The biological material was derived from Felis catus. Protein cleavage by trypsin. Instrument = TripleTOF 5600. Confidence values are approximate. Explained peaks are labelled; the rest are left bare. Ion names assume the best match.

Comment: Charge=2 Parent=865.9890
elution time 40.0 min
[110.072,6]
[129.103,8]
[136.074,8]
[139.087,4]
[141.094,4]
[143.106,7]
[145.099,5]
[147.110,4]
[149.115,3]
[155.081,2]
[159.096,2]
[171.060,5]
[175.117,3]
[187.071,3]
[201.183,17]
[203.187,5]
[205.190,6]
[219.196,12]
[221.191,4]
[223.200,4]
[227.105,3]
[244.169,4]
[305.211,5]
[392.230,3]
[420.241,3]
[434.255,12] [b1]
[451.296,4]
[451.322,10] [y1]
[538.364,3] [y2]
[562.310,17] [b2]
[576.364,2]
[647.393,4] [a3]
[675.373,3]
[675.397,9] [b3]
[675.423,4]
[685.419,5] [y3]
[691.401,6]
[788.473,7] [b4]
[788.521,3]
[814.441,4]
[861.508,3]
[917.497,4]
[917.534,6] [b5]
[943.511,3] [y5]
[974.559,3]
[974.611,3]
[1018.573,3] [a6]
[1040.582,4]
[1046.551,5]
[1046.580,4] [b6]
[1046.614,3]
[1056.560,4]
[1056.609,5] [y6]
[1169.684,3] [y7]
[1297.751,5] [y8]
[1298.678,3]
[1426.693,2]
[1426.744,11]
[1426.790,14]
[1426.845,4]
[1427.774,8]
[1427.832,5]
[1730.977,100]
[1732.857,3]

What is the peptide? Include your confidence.
(+304.21)-EQILEEFSK(+304.21)
Conf.: 99%